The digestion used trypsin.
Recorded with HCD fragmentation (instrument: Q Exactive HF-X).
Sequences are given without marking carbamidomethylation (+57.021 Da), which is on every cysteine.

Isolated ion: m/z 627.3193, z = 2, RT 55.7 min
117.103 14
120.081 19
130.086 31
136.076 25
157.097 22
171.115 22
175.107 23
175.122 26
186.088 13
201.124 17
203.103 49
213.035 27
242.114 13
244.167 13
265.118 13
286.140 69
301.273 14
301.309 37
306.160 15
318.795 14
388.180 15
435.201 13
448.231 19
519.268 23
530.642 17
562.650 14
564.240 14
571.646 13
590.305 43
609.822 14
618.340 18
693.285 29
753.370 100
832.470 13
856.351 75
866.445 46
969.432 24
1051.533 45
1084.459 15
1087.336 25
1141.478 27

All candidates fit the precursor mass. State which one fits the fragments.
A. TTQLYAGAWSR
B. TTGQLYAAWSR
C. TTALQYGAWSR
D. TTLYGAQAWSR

Answer: B

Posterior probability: 0.99
Labelled peaks:
753.370  y6
203.103  b2
866.445  y7
1051.533  y9
590.305  y5
175.122  y1
136.076  immonium Y
519.268  y4
175.107  a2
448.231  y3
388.180  b4
242.114  b3-H2O